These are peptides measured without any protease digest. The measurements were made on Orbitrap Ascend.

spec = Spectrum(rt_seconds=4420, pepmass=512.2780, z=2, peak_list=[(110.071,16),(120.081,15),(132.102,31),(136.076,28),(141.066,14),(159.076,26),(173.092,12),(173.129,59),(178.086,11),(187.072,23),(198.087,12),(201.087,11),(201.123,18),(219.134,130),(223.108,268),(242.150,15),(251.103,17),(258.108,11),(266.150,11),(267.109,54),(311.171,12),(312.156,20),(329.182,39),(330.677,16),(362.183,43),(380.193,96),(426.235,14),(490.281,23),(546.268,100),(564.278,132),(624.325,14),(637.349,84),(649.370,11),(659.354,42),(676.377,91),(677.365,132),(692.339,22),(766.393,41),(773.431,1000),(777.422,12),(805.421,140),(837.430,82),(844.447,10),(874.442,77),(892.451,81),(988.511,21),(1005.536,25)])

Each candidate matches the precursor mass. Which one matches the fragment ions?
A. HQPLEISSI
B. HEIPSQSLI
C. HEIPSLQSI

Best fit: C
For the b and y ions, the match counts are 4 for A, 6 for B and 8 for C.

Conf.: secure
Fragment ions:
y1 132.102
y2 219.134
b2 267.109
b3 380.193
b5 564.278
b6 677.365
b7 805.421
b8 892.451
y2-H2O 201.123
y3-H2O 329.182
b3-H2O 362.183
b5-H2O 546.268
b6-H2O 659.354
b8-H2O 874.442
a6 649.370
a7 777.422
internal PSLQ 426.235
H immonium 110.071